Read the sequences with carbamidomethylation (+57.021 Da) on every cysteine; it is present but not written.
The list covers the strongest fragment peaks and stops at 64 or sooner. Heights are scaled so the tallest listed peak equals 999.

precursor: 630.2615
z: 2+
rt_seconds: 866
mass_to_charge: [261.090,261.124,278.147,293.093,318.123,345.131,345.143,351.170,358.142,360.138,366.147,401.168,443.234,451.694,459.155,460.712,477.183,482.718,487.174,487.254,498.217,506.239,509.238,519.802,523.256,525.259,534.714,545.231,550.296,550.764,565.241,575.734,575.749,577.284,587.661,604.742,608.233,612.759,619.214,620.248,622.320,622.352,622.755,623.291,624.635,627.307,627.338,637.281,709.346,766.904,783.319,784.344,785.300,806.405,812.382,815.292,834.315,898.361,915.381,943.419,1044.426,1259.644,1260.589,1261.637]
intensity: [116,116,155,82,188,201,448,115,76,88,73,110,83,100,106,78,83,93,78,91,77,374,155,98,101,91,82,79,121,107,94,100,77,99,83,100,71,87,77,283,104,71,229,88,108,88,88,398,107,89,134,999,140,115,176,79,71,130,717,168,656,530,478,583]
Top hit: SQEMFMNNMK 99%
Modified residues: none; Backbone bonds with an ion: 5 of 9; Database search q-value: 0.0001; From protein: N-acetylmuramoyl-L-alanine amidase (Amuc_0664, B2UPW6); Protein positions: 77-86; Protein's organism: Akkermansia muciniphila; Observed mass: 1258.508 Da; Stretches of unproven order: S1-Q2, N7-K10
Peak labels: y6 at 784.344, y7 at 915.381, y8 at 1044.426, b3 at 345.143, y5 at 637.281, y4 at 506.239, y5-NH3 at 620.248, y7-NH3 at 898.361, y2-NH3 at 261.124, b4-NH3 at 459.155

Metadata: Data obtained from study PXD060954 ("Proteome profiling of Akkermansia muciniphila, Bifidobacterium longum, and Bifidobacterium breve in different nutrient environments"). The sample was sourced from Akkermansia muciniphila ATCC BAA-835. The digestion used trypsin. Analysis was carried out on timsTOF Pro.